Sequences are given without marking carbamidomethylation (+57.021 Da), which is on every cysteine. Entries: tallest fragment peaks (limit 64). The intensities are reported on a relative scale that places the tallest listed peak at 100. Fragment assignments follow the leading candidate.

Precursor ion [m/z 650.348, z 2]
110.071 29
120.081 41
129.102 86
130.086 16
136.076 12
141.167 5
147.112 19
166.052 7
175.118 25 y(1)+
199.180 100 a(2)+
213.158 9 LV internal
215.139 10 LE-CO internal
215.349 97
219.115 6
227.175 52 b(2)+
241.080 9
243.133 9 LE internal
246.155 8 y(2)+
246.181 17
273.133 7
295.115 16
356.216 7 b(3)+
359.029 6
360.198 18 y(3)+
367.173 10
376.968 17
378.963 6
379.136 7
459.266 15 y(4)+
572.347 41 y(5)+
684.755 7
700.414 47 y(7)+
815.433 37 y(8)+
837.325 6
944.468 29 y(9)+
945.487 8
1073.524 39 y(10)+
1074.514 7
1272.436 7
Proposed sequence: LLEEDGALVNAR
P(correct): 99%
Theoretical neutral mass: 1298.6830 Da
Share of listed intensity explained: 50%
Bonds covered: 9 of 11
Protein: non-specific serine/threonine protein kinase (LOC100830800, I1GS06)
Position in protein: 59-70
Protein's organism: Brachypodium distachyon
Measured neutral mass: 1298.681 Da
Stretches of unproven order: G6-A7

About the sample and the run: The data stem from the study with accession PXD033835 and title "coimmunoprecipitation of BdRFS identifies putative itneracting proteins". Biological source: Brachypodium distachyon. Sample conditions: material: leaf; health: healthy; extract: co-immunoprecipitation eluate, in-gel trypsin digest. Proteolytic enzyme: trypsin. Spectrometer: Q Exactive HF. Fragment m/z values are singly charged equivalents where a charge could be assigned, and as recorded otherwise.